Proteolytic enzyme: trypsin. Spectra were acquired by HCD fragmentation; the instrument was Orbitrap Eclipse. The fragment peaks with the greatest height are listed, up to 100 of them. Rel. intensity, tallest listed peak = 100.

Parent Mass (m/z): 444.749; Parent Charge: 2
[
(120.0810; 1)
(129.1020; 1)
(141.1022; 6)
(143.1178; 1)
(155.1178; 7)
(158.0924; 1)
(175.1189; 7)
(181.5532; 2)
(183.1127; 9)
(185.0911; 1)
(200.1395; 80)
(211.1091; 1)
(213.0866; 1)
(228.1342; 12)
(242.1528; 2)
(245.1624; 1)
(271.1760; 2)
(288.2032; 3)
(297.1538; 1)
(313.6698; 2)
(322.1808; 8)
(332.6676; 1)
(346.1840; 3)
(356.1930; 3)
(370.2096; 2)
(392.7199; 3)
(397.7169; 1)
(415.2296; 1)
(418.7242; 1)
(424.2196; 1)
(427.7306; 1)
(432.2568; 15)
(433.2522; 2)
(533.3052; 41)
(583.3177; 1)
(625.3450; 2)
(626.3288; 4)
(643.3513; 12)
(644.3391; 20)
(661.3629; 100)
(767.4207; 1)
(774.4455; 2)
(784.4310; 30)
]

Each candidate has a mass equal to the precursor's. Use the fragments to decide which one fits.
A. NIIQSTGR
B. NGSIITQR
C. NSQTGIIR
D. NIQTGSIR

Choice D, NIQTGSIR. Ion matches (b and y): 4 for A, 2 for B, 3 for C and 8 for D.

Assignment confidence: 0.99
What each peak is: y1 (175.1189); y2 (288.2032); y4 (432.2568); y5 (533.3052); y6 (661.3629); y7 (774.4455); b2 (228.1342); b3 (356.1930); y1-NH3 (158.0924); y2-NH3 (271.1760); y4-NH3 (415.2296); y6-H2O (643.3513); y6-NH3 (644.3391); y6-H2O^2+ (322.1808); b2-NH3 (211.1091); a2 (200.1395)